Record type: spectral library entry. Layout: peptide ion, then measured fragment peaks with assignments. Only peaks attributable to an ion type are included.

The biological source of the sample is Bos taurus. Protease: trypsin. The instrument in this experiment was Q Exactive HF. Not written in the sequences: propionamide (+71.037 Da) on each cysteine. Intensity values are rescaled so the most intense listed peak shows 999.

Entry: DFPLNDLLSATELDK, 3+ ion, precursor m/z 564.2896
120.081;321 <Imm-F>
129.102;139 <y1-H2O>
147.113;116 <y1>
173.128;56 <internal LS-CO>
183.149;269 <internal PL-CO>
201.123;71 <internal LS>
211.145;150 <internal PL>
230.077;80 <internal ND>
231.097;72 <internal TE>
235.108;999 <a2>
262.139;147 <y2>
263.102;155 <b2>
325.186;119 <internal PLN>
343.158;96 <internal LND>
360.156;70 <b3>
375.223;125 <y3>
440.214;646 <internal PLND>
504.265;119 <y4>
553.298;153 <internal PLNDL>
605.314;273 <y5>
676.348;234 <y6>
702.305;85 <b6>
745.365;77 <y7-H2O>
763.382;636 <y7>
858.452;59 <y8-H2O>
876.464;250 <y8>
1218.608;90 <y11>
Probability: 99%